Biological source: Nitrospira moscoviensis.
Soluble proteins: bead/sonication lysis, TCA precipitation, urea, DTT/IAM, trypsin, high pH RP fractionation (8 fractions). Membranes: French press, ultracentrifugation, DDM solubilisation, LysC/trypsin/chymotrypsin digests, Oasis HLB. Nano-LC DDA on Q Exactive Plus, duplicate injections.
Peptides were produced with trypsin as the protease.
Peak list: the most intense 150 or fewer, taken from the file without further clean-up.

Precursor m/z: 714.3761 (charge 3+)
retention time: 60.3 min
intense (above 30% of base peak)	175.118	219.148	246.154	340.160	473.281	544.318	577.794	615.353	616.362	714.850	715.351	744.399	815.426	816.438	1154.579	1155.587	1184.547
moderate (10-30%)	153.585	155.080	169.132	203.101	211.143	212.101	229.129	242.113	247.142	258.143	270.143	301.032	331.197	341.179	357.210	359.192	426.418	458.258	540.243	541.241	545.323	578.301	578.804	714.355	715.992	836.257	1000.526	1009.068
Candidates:
1) TTGVVITSVEPGGQAEAAGLQR (0.99)
Monoisotopic mass: 2140.1124 Da; Mass error: -2.8 ppm; Intensity explained: 59%; From protein: Putative periplasmic serine endoprotease DegP-like (htrA, A0A0K2GGK4); Location: 434-455; Species: Nitrospira moscoviensis; Neutral mass: 2140.106 Da; Order not shown by the fragments: G3-V4, I6-E10, P11-G12, G13-Q14, G19-Q21
What each peak is:
m/z 175.118: y1
m/z 473.281: y4
m/z 544.318: y5
m/z 615.353: y6
m/z 744.399: y7
m/z 815.426: y8
m/z 1000.526: y10
m/z 1154.579: y12
m/z 577.794: y12^2
m/z 203.101: b2
m/z 359.192: b4
m/z 458.258: b5
m/z 242.113: b3-H2O
m/z 341.179: b4-H2O
m/z 331.197: a4
m/z 155.080: internal PG
m/z 212.101: internal PGG
m/z 258.143: internal TGV
m/z 340.160: internal PGGQ
m/z 357.210: internal TGVV
m/z 545.323: y5 iso1
m/z 1155.587: y12 iso1